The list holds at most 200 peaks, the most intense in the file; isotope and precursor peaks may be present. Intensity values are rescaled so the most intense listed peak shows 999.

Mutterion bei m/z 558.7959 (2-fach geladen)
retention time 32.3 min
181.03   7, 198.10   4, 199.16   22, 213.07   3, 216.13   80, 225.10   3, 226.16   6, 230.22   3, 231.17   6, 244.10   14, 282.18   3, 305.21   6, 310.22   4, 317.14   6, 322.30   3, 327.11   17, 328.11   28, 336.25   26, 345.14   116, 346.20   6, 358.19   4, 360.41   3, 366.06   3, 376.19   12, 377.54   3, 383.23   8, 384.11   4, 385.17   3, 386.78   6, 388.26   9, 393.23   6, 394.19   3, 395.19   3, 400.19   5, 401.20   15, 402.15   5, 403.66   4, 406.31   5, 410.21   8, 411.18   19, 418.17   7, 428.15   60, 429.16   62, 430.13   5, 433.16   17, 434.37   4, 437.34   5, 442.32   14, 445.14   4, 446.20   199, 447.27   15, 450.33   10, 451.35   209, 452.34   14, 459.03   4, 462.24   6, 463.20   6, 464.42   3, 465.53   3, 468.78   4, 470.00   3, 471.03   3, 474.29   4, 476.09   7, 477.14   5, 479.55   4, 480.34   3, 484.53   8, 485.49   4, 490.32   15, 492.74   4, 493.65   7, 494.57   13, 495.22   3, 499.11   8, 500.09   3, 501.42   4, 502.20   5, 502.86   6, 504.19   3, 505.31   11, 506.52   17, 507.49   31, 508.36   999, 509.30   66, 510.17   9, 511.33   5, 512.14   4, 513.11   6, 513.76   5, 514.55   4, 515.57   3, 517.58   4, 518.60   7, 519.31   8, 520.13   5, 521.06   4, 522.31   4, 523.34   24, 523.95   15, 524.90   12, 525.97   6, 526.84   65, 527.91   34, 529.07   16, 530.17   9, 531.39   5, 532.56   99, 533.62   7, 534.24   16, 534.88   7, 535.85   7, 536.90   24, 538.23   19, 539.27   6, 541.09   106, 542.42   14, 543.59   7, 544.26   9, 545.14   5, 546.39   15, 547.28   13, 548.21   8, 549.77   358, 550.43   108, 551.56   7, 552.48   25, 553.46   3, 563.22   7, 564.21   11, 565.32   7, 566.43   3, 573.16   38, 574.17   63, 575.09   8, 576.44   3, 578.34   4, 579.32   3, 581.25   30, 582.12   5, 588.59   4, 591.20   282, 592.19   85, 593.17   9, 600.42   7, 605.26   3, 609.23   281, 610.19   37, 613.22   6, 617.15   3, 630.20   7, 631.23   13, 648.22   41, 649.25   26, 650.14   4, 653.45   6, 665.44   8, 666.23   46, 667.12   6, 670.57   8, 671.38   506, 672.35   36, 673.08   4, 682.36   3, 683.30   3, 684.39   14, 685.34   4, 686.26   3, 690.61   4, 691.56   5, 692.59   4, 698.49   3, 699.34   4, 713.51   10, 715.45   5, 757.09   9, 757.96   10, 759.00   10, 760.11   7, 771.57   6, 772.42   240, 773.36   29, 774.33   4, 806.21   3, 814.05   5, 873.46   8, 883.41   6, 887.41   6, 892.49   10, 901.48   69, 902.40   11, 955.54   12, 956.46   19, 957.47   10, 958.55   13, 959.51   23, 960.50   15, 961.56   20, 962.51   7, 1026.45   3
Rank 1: TNETYGK[TMTpro] 99%
Elemental formula: C42[13C]7H78N10[15N]2O17 | Monoisotopic mass: 1115.5783 Da | Cleavages seen: 5 of 6 | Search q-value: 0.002 | Observed mass: 1115.577 Da | Stretches of unproven order: T1-N2
Fragment assignments: 199.16 b2-NH3+, 216.13 b2+, 328.11 b3-NH3+, 345.14 b3+, 428.15 b4-H2O+, 429.16 b4-NH3+, 430.13 b4-NH3+ iso1, 446.20 b4+, 447.27 b4+ iso1, 451.35 y1+, 452.34 y1+ iso1, 508.36 y2+, 509.30 y2+ iso1, 549.77 p-H2O++, 581.25 a5+, 591.20 b5-H2O+, 609.23 b5+, 610.19 b5+ iso1, 648.22 b6-H2O+, 666.23 b6+, 667.12 b6+ iso1, 671.38 y3+, 672.35 y3+ iso1, 772.42 y4+, 773.36 y4+ iso1, 901.48 y5+, 902.40 y5+ iso1

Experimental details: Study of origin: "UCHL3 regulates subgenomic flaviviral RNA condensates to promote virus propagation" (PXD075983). Organism of origin: Homo sapiens. Biotin-labelled proteins captured on streptavidin magnetic beads, eluted by boiling, digested, TMT labelled, peptides fractionated; LC-MS/MS on Q Exactive Orbitrap. Experimental condition: strain: HEK293; material: streptavidin pulldown of cell lysate; extract: biotinylated proteins (BASU proximity labelling, streptavidin enrichment); mixed conditions: ZIKV sfRNA-BoxB or control RNA motif, Zika virus or mock infection. The peptides result from digestion with trypsin. These are CID spectra acquired on Q Exactive HF. Fragments were measured at unit resolution, so match them within 0.5 m/z.